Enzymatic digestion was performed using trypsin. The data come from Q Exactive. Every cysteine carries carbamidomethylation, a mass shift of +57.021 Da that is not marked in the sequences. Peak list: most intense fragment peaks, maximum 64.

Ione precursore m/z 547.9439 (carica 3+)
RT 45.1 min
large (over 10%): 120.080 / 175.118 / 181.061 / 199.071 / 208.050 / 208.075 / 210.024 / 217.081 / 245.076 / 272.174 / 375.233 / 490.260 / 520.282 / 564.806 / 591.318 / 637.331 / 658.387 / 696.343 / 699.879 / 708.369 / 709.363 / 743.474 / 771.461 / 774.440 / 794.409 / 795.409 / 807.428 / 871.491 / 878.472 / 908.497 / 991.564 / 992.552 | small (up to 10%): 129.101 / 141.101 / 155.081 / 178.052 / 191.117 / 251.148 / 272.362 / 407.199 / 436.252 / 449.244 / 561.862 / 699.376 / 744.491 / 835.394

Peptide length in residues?
Residue count: 15.

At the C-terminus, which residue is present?
It is arginine (R).

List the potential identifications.
DEAPTHLAVAFDLSR - confident, 99%

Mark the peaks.
b2 (245.076), a2 (217.081), y8 (878.472), y3 (375.233), y6 (708.369), y5 (637.331), y4 (490.260), y9 (991.564), imm(F) (120.080), y7 (807.428), y10^2 (564.806), y13^2 iso1 (699.879), y1 (175.118), y13^2 (699.376), HL internal (251.148), b8 (835.394)